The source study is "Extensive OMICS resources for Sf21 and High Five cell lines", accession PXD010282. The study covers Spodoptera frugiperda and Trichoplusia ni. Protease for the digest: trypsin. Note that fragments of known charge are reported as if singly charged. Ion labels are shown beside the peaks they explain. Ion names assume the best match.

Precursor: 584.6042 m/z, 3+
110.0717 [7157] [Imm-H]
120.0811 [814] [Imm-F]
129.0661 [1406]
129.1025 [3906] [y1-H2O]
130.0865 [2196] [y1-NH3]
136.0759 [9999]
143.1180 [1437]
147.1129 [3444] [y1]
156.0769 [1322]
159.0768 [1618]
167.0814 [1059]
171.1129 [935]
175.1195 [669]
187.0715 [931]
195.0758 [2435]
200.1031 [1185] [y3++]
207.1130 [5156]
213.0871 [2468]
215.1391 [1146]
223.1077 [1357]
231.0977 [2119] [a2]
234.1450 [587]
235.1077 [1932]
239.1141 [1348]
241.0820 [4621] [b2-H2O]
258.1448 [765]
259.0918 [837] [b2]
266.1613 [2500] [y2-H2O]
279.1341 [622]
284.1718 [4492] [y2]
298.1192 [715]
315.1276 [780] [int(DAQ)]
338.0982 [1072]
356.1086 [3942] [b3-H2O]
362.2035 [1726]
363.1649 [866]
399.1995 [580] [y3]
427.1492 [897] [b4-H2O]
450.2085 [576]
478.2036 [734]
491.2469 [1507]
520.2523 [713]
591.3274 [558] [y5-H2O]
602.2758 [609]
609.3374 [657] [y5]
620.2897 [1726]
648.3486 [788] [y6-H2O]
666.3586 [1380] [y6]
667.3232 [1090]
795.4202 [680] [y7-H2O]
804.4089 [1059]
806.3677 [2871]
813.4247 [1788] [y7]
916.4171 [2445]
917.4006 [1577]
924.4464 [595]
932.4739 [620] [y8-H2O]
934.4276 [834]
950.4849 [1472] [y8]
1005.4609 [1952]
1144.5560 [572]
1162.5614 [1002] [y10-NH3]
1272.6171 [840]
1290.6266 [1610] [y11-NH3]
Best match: EEDAQQTHFGPLDHK
Certainty: 99%
Molecular formula: C75H110N22O27
Order not fixed by the main ion series: D3-T7, P11-L12